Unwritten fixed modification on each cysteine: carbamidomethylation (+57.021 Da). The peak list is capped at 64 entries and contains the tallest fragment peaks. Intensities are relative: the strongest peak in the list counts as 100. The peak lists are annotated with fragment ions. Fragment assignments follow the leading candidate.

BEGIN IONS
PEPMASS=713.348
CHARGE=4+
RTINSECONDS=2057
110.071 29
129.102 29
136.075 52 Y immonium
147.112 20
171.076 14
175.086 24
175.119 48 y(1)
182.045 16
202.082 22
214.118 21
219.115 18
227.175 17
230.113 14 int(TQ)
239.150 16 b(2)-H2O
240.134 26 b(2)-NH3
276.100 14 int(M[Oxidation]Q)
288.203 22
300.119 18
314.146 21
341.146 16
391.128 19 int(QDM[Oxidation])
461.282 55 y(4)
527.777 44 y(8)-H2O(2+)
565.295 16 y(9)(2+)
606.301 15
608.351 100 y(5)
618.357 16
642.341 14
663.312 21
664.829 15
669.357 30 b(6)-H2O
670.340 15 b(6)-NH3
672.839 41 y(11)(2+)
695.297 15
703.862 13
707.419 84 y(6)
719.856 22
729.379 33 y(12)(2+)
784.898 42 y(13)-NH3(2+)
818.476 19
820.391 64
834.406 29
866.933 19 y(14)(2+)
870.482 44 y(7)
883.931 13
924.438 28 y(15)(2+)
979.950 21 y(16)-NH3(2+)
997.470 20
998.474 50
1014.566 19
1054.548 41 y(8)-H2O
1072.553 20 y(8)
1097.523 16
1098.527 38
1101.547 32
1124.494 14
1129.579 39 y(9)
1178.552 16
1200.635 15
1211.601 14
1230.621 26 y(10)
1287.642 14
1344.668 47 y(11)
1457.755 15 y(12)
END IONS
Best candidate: QKSETISTQDM[Oxidation]QLNTGW[Oxidation]YVFGTKR (90%)
Formula: C123H192N34O42S; Monoisotopic mass: 2849.3654 Da; Cleavages seen: 12 of 23

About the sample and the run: The sample under study is from Prevotella intermedia ATCC 25611 = DSM 20706. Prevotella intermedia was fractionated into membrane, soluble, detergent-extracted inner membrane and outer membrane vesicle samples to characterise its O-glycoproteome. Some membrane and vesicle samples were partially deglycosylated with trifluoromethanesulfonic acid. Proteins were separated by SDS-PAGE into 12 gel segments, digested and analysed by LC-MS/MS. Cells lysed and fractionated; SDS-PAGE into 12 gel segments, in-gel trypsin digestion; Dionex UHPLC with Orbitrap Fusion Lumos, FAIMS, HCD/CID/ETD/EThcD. Conditions of this sample: strain: ATCC 25611. Enzyme: trypsin. Which instrument? Orbitrap Fusion Lumos.